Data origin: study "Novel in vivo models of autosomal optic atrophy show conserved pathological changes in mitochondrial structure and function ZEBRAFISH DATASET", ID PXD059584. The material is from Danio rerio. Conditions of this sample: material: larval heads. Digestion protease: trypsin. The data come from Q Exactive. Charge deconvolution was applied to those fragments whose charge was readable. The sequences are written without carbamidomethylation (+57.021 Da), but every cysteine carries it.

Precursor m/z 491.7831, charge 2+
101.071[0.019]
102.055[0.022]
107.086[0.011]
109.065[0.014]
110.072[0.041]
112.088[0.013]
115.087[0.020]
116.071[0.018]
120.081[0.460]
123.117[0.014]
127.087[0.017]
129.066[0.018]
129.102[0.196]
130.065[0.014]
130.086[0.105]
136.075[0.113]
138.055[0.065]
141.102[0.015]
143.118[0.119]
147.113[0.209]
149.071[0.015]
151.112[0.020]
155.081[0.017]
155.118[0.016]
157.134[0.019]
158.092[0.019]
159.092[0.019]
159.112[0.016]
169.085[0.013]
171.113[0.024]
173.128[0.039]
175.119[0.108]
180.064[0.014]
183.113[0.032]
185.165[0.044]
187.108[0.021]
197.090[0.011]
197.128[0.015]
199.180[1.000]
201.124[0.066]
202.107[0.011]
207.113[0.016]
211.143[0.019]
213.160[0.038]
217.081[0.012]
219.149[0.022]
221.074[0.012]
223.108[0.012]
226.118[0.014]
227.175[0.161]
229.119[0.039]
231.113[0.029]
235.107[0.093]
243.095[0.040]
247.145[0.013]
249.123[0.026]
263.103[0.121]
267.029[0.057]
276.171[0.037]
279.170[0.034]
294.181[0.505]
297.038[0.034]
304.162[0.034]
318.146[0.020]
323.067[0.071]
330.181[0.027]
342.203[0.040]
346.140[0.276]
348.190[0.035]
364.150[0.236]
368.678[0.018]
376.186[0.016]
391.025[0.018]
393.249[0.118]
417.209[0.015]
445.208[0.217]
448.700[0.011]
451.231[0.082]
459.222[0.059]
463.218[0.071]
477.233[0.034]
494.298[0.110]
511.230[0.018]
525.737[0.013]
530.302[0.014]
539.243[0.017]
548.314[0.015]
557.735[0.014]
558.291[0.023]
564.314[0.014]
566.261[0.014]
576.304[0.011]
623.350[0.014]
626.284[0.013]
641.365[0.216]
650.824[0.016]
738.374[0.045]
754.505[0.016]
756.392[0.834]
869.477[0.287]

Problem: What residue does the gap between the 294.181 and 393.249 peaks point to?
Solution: Gap 99.068: valine (V), residue mass 99.068.

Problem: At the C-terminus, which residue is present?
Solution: Residue: lysine (K).

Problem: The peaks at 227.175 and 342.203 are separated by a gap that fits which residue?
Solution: Gap: 115.028 | Match: aspartate (D) | Residue mass: 115.027

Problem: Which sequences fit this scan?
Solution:
- LLDFTVFK, 0.99

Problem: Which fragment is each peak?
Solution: 120.081 (imm. F), 129.102 (y1-H2O), 130.086 (y1-NH3), 147.113 (y1), 173.128 (internal TV-CO), 183.113 (internal TV-H2O), 199.180 (a2), 201.124 (internal TV), 219.149 (internal VF-CO), 227.175 (b2), 229.119 (internal LD), 231.113 (internal FT-H2O), 235.107 (internal DF-CO), 247.145 (internal VF), 249.123 (internal FT), 263.103 (internal DF), 276.171 (y2-H2O), 294.181 (y2), 330.181 (internal FTV-H2O), 342.203 (b3), 346.140 (internal DFT-H2O), 348.190 (internal FTV), 364.150 (internal DFT), 376.186 (internal LDF), 393.249 (y3), 463.218 (internal DFTV), 477.233 (internal LDFT), 494.298 (y4), 623.350 (y5-H2O), 641.365 (y5), 756.392 (y6), 869.477 (y7)

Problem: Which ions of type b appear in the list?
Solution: b2 and b3.

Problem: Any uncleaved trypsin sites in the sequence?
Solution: Count: 0.

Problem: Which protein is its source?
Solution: Monocarboxylate transporter 4 isoform X1 (slc16a3b, A0AC58GUW3), residues 222 to 229.